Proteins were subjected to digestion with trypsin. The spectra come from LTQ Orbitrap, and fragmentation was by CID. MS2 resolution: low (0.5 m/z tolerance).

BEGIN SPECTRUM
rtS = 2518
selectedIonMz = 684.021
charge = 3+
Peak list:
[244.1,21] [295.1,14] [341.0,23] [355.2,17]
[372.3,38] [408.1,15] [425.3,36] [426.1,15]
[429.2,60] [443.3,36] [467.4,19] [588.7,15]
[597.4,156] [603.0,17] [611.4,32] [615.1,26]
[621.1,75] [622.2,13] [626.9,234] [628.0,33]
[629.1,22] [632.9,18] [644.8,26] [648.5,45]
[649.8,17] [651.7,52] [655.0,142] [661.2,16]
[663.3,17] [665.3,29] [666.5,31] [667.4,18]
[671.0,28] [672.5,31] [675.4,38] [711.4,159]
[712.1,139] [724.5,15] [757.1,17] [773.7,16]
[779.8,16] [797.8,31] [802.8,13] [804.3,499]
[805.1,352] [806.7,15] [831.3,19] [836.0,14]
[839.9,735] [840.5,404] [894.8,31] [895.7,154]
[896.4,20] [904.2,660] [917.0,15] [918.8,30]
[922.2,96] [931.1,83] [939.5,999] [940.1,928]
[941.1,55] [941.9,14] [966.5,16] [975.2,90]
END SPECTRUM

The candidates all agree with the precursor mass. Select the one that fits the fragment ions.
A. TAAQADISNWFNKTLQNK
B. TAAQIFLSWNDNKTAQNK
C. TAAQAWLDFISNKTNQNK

It's C: TAAQAWLDFISNKTNQNK. Series b and y, matched ions: 13 for A, 9 for B and 15 for C.

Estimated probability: 99%
Ions assigned:
* 597.4 = y10 2+
* 655.0 = y11 2+
* 711.4 = y12 2+
* 804.3 = y13 2+
* 839.9 = y14 2+
* 904.2 = y15 2+
* 939.5 = y16 2+
* 626.9 = y16 3+
* 975.2 = y17 2+
* 443.3 = b5
* 895.7 = b16 2+
* 425.3 = b5-H2O
* 611.4 = b6-H2O